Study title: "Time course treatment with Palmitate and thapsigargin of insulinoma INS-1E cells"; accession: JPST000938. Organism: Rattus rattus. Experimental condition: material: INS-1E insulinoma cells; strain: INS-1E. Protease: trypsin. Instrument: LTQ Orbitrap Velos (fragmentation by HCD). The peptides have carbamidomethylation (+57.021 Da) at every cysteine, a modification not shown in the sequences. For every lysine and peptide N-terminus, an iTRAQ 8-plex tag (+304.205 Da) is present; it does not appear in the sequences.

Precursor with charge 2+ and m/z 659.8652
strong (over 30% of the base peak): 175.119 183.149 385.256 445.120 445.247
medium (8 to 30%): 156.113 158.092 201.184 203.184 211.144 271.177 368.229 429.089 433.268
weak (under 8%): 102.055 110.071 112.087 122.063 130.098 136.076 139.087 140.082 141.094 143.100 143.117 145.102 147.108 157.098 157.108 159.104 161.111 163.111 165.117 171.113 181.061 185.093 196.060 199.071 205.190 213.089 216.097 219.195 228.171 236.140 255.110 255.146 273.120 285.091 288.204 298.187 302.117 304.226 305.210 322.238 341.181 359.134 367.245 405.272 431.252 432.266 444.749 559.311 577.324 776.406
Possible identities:
1) QSGLEDPLR, probability 99%
Mods: only the fixed ones | Molecular formula: C49[13C]7H95N16[15N]O19 | Bonds covered: 5 of 8 | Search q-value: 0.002
Marked peaks:
y1+: 175.119
y2+: 288.204
y3+: 385.256
b1+: 433.268
b3+: 577.324
y1-H2O+: 157.108
y1-NH3+: 158.092
y2-NH3+: 271.177
y3-H2O+: 367.245
y3-NH3+: 368.229
b3-H2O+: 559.311
a1+: 405.272
imm E: 102.055
imm R-NH3: 112.087
tag ion: 305.210